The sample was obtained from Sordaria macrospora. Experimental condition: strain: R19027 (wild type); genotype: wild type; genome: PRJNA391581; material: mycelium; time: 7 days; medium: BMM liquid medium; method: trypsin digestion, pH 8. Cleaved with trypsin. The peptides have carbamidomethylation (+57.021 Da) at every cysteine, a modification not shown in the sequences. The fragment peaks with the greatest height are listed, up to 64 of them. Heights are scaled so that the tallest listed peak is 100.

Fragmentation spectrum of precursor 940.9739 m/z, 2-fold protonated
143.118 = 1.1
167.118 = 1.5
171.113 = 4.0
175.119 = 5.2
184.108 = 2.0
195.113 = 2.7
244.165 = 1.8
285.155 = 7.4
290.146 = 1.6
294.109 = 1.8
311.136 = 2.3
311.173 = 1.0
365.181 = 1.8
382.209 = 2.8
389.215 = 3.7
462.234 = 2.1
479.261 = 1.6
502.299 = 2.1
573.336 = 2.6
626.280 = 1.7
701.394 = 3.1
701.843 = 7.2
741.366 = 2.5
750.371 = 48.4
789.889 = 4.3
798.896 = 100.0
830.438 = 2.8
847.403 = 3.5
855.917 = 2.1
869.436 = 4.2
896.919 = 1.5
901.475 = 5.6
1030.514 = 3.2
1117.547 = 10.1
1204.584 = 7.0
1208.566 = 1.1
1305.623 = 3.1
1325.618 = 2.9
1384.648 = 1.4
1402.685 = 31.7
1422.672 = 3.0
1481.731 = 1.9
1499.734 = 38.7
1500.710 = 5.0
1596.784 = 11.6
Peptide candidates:
1. VANPPPTSSEAEQAIVDR, 99%
Modifications: none | Formula: C79H129N23O30 | Precursor mass error: +3.0 ppm | Share of listed intensity explained: 92% | Cleavages seen: 16 of 17 | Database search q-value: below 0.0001 | Source protein: Carboxymuconolactone decarboxylase-like domain-containing protein (SMACR_06509, A0A8S8ZHJ2) | Protein positions: 160-177 | Measured neutral mass: 1879.933 Da
Fragment annotation: 143.118 [a2] | 167.118 [internal-PP-CO] | 171.113 [b2] | 175.119 [y1] | 195.113 [internal-PP] | 285.155 [b3] | 290.146 [y2] | 365.181 [b4-NH3] | 382.209 [b4] | 389.215 [y3] | 462.234 [b5-NH3] | 479.261 [b5] | 502.299 [y4] | 573.336 [y5] | 701.394 [y6] | 701.843 [y13++] | 741.366 [y14-H2O++] | 750.371 [y14++] | 789.889 [y15-H2O++] | 798.896 [y15++] | 830.438 [y7] | 847.403 [y16-NH3++] | 855.917 [y16++] | 901.475 [y8] | 1030.514 [y9] | 1117.547 [y10] | 1204.584 [y11] | 1305.623 [y12] | 1402.685 [y13] | 1481.731 [y14-H2O] | 1499.734 [y14] | 1596.784 [y15]